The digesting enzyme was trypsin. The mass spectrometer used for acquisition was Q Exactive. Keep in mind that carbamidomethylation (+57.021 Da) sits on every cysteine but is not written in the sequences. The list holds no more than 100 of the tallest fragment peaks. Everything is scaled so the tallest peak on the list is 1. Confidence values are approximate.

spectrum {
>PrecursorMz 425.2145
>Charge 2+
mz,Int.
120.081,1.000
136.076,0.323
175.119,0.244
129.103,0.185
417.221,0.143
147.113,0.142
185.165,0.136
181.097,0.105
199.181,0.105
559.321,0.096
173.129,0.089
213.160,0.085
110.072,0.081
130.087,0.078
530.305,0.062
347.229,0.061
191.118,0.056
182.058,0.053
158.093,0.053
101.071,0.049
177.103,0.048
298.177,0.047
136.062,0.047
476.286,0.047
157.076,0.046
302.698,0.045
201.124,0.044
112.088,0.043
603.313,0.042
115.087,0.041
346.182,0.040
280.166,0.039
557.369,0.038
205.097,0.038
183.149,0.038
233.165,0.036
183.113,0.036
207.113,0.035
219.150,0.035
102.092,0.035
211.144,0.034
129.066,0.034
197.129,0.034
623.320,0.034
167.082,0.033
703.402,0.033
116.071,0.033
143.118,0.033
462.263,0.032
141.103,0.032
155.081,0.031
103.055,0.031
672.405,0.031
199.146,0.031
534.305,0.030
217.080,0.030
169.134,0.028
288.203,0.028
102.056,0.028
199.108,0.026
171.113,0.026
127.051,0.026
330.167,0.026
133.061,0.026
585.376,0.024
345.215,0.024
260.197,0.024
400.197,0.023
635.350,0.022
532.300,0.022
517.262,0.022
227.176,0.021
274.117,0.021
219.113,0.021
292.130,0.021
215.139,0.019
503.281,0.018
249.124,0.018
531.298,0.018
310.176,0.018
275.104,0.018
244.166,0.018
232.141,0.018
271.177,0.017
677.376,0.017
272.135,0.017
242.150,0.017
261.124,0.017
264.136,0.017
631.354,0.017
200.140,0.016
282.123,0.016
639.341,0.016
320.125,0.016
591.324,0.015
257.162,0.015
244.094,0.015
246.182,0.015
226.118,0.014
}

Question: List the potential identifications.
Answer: GDFLAGNR (secure, 98%)

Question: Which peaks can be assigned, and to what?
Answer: 112.09 [Imm-R-NH3], 120.08 [Imm-F], 158.09 [y1-NH3], 175.12 [y1], 242.15 [int LAG], 272.14 [y2-NH3], 292.13 [a3], 320.13 [b3], 346.18 [y3], 400.20 [y4-NH3], 417.22 [y4], 530.31 [y5], 677.38 [y6]

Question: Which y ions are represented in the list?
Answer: y1, y3, y4, y5 and y6.